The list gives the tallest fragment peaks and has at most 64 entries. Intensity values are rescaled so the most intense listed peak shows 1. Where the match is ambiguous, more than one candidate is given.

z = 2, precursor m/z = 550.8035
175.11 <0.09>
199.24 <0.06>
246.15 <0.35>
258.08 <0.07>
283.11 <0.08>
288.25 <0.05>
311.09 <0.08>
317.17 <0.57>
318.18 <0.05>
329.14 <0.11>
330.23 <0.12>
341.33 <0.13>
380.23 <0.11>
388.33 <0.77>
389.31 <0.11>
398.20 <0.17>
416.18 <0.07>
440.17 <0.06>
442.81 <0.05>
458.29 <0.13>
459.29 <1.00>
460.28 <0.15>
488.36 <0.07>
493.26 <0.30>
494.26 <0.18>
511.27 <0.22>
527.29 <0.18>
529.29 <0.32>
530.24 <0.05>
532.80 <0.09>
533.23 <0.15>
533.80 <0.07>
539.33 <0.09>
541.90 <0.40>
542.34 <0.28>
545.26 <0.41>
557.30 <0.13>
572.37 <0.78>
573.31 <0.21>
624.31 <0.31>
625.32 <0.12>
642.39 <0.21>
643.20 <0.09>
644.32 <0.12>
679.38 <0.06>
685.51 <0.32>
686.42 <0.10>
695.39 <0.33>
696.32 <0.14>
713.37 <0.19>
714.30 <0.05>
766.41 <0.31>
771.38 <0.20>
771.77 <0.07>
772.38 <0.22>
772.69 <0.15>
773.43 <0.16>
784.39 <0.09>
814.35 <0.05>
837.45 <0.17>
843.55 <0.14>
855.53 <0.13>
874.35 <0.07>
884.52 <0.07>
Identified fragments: [(175.11, "y1 +R"), (246.15, "y2 +A"), (317.17, "y3 +A"), (388.33, "y4 +A"), (459.29, "y5 +A"), (572.37, "y6 +L"), (685.51, "y7 +L"), (772.38, "y8 +S"), (843.55, "y9 +A"), (258.08, "b3 +EGA"), (329.14, "b4 +A"), (416.18, "b5 +S"), (529.29, "b6 +L"), (642.39, "b7 +L"), (713.37, "b8 +A"), (784.39, "b9 +A"), (855.53, "b10 +A"), (311.09, "b4-18"), (398.20, "b5-18"), (511.27, "b6-18"), (624.31, "b7-18"), (695.39, "b8-18"), (766.41, "b9-18"), (837.45, "b10-18"), (541.90, "precursor-18^2"), (389.31, "y4 13C"), (460.28, "y5 13C"), (530.24, "b6 13C"), (573.31, "y6 13C"), (625.32, "b7-18 13C"), (643.20, "b7 13C"), (686.42, "y7 13C"), (696.32, "b8-18 13C"), (714.30, "b8 13C")]
Match: EGAASLLAAAAR (near certain)
Chemical formula: C46H81N15O16 | Theoretical neutral mass: 1099.5986 Da | Error: -5.6 ppm | Bonds covered: 9 of 11 | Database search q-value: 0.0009 | Protein's organism: Prymnesium parvum | Observed mass: 1099.592 Da | Residues the ladder does not order: E1-A3

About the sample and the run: The sample originates from Prymnesium parvum. Sample conditions: strain: 12B1; material: lyophilized cell pellet; extract: tryptic peptides (urea/SDS lysate). Proteins were digested with trypsin. Instrument: Orbitrap Fusion, CID. Fragment tolerance: 0.5 m/z.